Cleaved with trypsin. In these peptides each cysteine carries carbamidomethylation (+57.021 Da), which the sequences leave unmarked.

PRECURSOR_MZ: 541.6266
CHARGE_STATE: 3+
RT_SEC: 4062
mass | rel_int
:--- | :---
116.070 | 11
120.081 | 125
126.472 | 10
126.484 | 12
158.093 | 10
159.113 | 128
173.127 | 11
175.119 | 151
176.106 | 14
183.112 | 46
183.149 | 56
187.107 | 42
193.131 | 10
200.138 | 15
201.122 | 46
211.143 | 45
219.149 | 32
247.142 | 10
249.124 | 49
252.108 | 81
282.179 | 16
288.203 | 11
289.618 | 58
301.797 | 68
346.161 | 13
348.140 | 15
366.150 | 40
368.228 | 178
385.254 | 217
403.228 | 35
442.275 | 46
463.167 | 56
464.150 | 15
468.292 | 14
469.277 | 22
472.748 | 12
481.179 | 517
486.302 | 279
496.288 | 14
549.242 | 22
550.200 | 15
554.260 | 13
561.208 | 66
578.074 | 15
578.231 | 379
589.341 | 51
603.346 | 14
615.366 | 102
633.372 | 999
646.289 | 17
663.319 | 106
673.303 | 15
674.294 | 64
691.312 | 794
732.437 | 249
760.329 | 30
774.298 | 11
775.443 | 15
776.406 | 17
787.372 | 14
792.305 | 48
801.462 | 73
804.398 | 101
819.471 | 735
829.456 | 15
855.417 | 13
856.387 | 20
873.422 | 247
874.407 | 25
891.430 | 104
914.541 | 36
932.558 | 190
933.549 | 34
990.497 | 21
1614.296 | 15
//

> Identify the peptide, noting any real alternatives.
{"HNNDPLLSVFTPIR": "very high, 99%"}

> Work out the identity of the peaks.
imm(F) (120.081) | y(1)-NH3 (158.093) | internal SV-CO (159.113) | internal LS-CO (173.127) | y(1) (175.119) | internal LS-H2O (183.112) | internal PL-CO (183.149) | internal SV (187.107) | y(3)(2+) (193.131) | internal LS (201.122) | internal PL (211.143) | internal VF-CO (219.149) | internal VF (247.142) | internal FT (249.124) | b(2) (252.108) | y(2) (288.203) | b(5)(2+) (289.618) | b(6)(2+) (346.161) | b(3)-H2O (348.140) | b(3) (366.150) | y(3)-NH3 (368.228) | y(3) (385.254) | b(4)-H2O (463.167) | b(4)-NH3 (464.150) | y(4)-H2O (468.292) | y(4)-NH3 (469.277) | b(4) (481.179) | y(4) (486.302) | b(5)-NH3 (561.208) | b(5) (578.231) | y(5)-H2O (615.366) | y(5) (633.372) | a(6) (663.319) | b(6)-H2O (673.303) | b(6)-NH3 (674.294) | b(6) (691.312) | y(6) (732.437) | a(7) (776.406) | b(7)-NH3 (787.372) | y(7)-H2O (801.462) | b(7) (804.398) | y(7) (819.471) | b(8)-H2O (873.422) | b(8)-NH3 (874.407) | b(8) (891.430) | y(8)-H2O (914.541) | y(8) (932.558) | b(9) (990.497)

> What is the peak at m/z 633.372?
What appears at m/z 633.372 is y(5), namely the last 5 residues (FTPIR), charge 1+.

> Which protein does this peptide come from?
Sulfite reductase [NADPH] subunit beta (SMACR_07163, A0A8S8ZTY8), residues 69 to 82.

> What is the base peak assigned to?
m/z 633.372 is due to y(5), that is, the last 5 residues (FTPIR), charge 1+.